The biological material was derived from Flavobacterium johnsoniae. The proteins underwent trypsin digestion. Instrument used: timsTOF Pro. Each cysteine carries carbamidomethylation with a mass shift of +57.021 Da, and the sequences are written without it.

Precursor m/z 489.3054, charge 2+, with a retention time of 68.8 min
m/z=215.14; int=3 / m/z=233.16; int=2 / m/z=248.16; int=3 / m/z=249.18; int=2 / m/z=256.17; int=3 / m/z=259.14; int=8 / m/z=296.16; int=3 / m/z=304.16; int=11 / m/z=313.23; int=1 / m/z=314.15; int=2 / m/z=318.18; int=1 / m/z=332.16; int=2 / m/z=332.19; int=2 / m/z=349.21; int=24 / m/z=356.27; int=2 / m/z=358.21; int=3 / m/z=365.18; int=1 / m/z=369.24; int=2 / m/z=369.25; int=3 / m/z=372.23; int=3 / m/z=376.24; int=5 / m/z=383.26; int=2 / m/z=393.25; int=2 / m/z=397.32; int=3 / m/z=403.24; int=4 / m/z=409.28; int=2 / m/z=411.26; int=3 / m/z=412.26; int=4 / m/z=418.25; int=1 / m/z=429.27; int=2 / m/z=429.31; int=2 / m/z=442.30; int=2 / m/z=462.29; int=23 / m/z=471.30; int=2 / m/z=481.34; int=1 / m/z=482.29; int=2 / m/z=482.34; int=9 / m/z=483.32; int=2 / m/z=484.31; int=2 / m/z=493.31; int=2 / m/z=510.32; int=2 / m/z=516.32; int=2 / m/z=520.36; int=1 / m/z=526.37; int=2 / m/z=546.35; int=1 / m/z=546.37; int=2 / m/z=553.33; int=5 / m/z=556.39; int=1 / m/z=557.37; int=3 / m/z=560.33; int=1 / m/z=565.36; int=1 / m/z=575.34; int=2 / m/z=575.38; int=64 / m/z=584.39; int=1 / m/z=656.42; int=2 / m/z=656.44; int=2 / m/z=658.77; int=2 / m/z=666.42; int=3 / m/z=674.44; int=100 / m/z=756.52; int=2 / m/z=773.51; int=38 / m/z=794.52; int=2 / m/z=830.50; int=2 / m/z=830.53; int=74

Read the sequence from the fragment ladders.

The precursor ion (m/z 489.3054, charge 2+) has a neutral mass of 976.596 Da.

y series, C-terminal residue first, counted from water plus a proton (19.018):
y2 248.16: +229.14 = tentatively K + T, order unknown
y3 349.21: +101.05 = T
y4 462.29: +113.08 = L/I
y5 575.38: +113.09 = L/I
y6 674.44: +99.06 = V
y7 773.51: +99.07 = V
y8 830.53: +57.02 = G
Remainder from the last y ion to MH+: 147.07 = F

b series read N-terminus first; origin at a proton (1.007):
b(n) 304.16: +303.15 = tentatively F + R, or M(+15.99) + R, order unknown
b(n) 403.24: +99.08 = V
b(n) 516.32: +113.08 = L/I

The steps fix FGVVLLT{229.14}, where a mass stands for residues that they leave open. Leu and Ile weigh the same, so both are written L.

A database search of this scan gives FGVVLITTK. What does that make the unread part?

229.14 = TK (calculated 229.143)
Its calculated mass is 976.596 Da, and the precursor gives 976.596.

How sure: firm
Fragment matches: internal-IT 215.14; y2 248.16; internal-GVV 256.17; b3 304.16; y3 349.21; b4 403.24; y4 462.29; b5 516.32; y5-18 557.37; y5 575.38; y6-18 656.44; y6 674.44; y7 773.51; y8 830.53